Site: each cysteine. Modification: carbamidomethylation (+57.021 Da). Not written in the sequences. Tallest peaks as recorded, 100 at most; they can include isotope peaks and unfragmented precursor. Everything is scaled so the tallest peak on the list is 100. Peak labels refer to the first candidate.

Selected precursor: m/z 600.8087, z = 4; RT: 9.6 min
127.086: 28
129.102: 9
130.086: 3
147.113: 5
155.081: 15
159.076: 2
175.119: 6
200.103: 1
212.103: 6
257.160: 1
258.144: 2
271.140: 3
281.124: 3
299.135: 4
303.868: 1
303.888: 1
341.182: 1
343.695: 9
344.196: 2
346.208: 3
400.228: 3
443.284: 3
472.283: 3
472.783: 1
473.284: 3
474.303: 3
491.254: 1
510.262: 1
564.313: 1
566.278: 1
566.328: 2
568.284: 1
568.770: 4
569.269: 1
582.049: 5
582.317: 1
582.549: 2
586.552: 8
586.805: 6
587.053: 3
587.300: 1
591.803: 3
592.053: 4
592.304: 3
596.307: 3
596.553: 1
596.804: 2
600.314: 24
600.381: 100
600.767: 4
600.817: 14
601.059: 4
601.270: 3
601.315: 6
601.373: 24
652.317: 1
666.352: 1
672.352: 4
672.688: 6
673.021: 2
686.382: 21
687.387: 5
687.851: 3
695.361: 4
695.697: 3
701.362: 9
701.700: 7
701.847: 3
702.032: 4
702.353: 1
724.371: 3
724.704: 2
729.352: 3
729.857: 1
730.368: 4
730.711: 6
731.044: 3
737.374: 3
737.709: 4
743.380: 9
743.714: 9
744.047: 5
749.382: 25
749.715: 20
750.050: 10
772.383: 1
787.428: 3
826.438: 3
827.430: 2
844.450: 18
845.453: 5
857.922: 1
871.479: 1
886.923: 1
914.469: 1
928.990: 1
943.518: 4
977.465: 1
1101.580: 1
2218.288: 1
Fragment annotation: 147.113 is y1 +K, 346.208 is y3 +AQ, 474.303 is y4 +K, 686.382 is y6 +PD, 343.695 is y6²⁺, 787.428 is y7 +T, 844.450 is y8 +G, 943.518 is y9 +V, 1101.580 is y11 +SA, 871.479 is y17²⁺, 928.990 is y18²⁺ +D, 672.352 is y20³⁺ +GT, 701.362 is y21³⁺ +S, 730.368 is y22³⁺ +S, 749.382 is y23³⁺ +G, 586.552 is y24⁴⁺ +P, 155.081 is b2 +GP, 212.103 is b3 +G, 299.135 is b4 +S, 729.352 is b16²⁺, 857.922 is b19²⁺ +VGT, 129.102 is y1-H2O, 130.086 is y1-NH3, 257.160 is y2-H2O, 258.144 is y2-NH3, 826.438 is y8-H2O, 827.430 is y8-NH3, 281.124 is b4-H2O, 127.086 is a2, 271.140 is a4, 596.307 is prec-H2O⁴⁺, 596.553 is prec-NH3⁴⁺, 159.076 is internal GT, 200.103 is internal AQ, 341.182 is internal PDK, 473.284 is internal STRK, 344.196 is y6²⁺+i, 586.805 is y24⁴⁺+i, 587.053 is y24⁴⁺+2i, 587.300 is y24⁴⁺+3i, 596.804 is prec-NH3⁴⁺+i, 672.688 is y20³⁺+i, 673.021 is y20³⁺+2i, 687.387 is y6+i, 701.700 is y21³⁺+i, 702.032 is y21³⁺+2i, 729.857 is b16²⁺+i, 749.715 is y23³⁺+i, 750.050 is y23³⁺+2i, 845.453 is y8+i
Possible identities:
1. GPGSSGTDSTRKPASAVGTPDKAQK | 99%
Formula: C98H166N32O38
Calculated monoisotopic mass: 2399.2041 Da
Error: +0.7 ppm
Share of listed intensity explained: 50%
Cleavages seen: 15 of 24
Order not shown by the fragments: G6-T7, S9-A14, S15-A16, P20-D21, A23-Q24

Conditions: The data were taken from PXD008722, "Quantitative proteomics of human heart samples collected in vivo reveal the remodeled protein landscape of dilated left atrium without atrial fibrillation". Organism: Homo sapiens. Conditions of this sample: material: right atrium biopsy; clinical group: mitral valve regurgitation; fraction: 8. Proteolysis: trypsin. Mass spectrometer: Q Exactive. Fragmentation method: HCD.